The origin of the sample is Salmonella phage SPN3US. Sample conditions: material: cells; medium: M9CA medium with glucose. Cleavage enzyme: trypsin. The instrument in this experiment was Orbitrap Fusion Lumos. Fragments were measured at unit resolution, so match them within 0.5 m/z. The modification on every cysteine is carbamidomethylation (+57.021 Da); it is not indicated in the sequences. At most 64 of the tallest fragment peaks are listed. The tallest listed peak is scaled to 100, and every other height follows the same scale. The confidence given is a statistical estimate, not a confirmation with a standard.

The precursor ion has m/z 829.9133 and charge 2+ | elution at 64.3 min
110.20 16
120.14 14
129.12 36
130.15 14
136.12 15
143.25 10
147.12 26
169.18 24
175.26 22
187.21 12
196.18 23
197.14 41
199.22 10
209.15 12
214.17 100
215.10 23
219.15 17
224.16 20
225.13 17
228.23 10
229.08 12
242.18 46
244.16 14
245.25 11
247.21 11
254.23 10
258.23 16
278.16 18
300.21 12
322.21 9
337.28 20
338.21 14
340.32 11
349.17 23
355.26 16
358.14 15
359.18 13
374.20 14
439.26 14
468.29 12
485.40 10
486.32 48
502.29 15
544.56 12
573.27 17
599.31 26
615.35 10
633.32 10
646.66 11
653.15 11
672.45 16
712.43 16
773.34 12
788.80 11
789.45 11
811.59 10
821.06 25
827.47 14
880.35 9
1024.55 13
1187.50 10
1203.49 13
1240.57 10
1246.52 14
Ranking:
1. QILTDNM[Oxidation]DILHAMK (prob. 99%)
Formula: C70H119N19O23S2
Monoisotopic mass: 1657.8168 Da
Error: -2.8 ppm
Matched intensity: 43%
Neutral mass: 1657.812 Da
Explained peaks: 147.12 = y1, 278.16 = y2, 349.17 = y3, 486.32 = y4, 599.31 = y5, 712.43 = y6, 827.47 = y7, 1203.49 = y10, 242.18 = b2, 355.26 = b3, 129.12 = y1-H2O, 468.29 = y4-H2O, 224.16 = b2-H2O, 337.28 = b3-H2O, 439.26 = b4-NH3, 214.17 = a2, 821.06 = parent-H2O²⁺, 110.20 = Imm-H